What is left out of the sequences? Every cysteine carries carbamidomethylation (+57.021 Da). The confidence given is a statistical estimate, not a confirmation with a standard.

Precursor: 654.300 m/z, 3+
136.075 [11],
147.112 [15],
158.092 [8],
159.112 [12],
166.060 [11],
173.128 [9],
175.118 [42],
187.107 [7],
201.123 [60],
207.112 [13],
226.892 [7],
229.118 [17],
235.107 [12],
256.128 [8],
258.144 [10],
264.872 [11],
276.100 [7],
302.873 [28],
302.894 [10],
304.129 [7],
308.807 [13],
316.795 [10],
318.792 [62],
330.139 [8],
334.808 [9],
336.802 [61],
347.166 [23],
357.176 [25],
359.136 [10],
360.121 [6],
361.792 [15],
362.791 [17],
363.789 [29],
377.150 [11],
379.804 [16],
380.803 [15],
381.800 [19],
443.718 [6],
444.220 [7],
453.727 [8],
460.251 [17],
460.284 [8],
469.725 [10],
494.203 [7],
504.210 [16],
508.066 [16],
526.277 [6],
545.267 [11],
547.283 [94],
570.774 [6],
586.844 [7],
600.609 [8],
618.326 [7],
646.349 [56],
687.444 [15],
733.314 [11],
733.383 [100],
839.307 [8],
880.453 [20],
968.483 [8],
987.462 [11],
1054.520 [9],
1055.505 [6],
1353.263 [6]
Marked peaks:
y1 175.118
y3 347.166
y4 460.251
y5 547.283
y6 646.349
y7 733.383
y8 880.453
y10 1054.520
b2 229.118
b3 357.176
b4 504.210
b6 733.314
y1-NH3 158.092
y3-NH3 330.139
a2 201.123
int SV-CO 159.112
int SV 187.107
int SF-CO 207.112
int SF 235.107
int SLG 258.144
int QM[+15.9949] 276.100
int QM[+15.9949]T-H2O 359.136
int QM[+15.9949]T 377.150
Peptide matches:
* DIQM[+15.9949]TQSSSSFSVSLGDR (confident, 99%)
Modified residues: oxidation on M4
Elemental formula: C79H129N23O33S
Monoisotopic mass: 1959.8844 Da
Neutral mass: 1959.878 Da
Order not shown by the fragments: D1-I2, T5-Q6, G16-D17

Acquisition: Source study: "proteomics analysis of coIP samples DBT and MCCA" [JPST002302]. Organism: Mus musculus. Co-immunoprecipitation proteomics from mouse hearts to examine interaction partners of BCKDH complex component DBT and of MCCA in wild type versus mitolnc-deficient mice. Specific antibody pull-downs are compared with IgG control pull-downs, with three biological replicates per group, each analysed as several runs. enzyme=trypsin. The spectra come from Q Exactive, and fragmentation was by HCD.